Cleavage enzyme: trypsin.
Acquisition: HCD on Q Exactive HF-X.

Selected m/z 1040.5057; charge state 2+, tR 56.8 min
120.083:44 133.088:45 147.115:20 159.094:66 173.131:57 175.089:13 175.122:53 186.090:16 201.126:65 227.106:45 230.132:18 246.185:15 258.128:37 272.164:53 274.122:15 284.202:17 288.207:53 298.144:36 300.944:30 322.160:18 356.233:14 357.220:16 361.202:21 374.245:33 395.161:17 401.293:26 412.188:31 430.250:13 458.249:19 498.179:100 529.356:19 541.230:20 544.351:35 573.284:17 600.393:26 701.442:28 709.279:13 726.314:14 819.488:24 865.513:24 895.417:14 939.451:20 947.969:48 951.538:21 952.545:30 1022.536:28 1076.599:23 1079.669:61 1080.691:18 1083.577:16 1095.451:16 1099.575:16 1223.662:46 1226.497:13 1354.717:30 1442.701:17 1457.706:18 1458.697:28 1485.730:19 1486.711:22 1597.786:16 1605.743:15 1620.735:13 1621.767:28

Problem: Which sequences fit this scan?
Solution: ANPEANEMFQEFQGIQVK (99%)

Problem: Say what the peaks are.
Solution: y1+ (147.115) | y2+ (246.185) | y3+ (374.245) | y5+ (544.351) | y7+ (819.488) | y9+ (1076.599) | y10+ (1223.662) | y11+ (1354.717) | y13+ (1597.786) | y16++ (947.969) | b2+ (186.090) | b4+ (412.188) | b7+ (726.314) | y3-H2O+ (356.233) | y3-NH3+ (357.220) | y16-NH3++ (939.451) | b4-NH3+ (395.161) | int(PEA) (298.144) | int(PEANE) (541.230) | imm. F (120.083)
Looks chimeric with: TVAWYDNEM[+15.9949]SYTAQLIR, 2+, precursor 1039.00. Ions: y1+ (175.122) | b2+ (201.126) | b3+ (272.164) | y2+ (288.207) | y3+ (401.293) | b4+ (458.249) | y4+ (529.356) | y5+ (600.393) | y6+ (701.442) | y8+ (951.538)